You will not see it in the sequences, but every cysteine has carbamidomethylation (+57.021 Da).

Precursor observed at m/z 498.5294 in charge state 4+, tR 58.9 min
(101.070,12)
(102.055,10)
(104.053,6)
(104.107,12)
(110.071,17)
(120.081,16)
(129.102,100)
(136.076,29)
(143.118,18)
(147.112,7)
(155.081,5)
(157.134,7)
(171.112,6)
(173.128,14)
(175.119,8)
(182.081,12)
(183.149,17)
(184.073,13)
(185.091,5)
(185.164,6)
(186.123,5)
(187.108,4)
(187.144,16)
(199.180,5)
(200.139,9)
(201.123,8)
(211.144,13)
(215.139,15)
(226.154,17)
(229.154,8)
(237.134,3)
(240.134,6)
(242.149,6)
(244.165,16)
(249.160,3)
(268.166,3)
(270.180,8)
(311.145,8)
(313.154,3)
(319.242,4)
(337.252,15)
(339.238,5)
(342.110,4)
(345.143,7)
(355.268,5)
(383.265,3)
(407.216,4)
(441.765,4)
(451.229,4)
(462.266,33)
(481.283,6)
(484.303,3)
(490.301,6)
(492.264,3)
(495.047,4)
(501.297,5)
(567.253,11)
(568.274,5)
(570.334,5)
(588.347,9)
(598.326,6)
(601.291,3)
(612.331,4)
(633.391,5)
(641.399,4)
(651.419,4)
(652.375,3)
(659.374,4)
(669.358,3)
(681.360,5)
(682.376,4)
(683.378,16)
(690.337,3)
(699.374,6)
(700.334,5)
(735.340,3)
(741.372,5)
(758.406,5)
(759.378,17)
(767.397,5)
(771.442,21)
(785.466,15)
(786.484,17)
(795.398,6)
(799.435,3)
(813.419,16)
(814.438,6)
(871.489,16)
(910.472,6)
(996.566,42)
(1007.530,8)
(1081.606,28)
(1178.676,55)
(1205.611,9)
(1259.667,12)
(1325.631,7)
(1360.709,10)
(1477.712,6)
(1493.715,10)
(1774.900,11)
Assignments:
* 147.11 = y1
* 244.17 = y2
* 501.30 = y4
* 758.41 = y6
* 871.49 = y7
* 1081.61 = y9
* 1178.68 = y10
* 242.15 = b2
* 598.33 = b5
* 699.37 = b6
* 813.42 = b7
* 407.22 = b7(2+)
* 910.47 = b8
* 1007.53 = b9
* 129.10 = y1-H2O
* 226.15 = y2-H2O
* 612.33 = y5-H2O
* 741.37 = y6-NH3
* 681.36 = b6-H2O
* 795.40 = b7-H2O
* 570.33 = a5
* 101.07 = imm(Q)
* 102.06 = imm(E)
Proposed peptide: LQREATNPPIIQEEKPK - 99%
Monoisotopic mass: 1990.0847 Da
Matched intensity: 34%
Cleavages seen: 11 of 16
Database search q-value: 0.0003
From protein: Protein disulfide-isomerase A3 (Pdia3, P27773)
Position in protein: 480-496
Order not fixed by the main ion series: L1-Q2, R3-A5, Q12-E13, E14-K15

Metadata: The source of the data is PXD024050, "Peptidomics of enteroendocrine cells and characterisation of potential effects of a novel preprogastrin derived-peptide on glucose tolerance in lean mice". Derived from Mus musculus. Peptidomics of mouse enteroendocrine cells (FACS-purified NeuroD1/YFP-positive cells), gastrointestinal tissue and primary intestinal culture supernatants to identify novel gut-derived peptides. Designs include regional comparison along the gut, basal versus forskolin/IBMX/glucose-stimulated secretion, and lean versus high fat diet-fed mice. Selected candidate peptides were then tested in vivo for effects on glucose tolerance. The samples were not digested with a protease. The mass spectrometer was Q Exactive.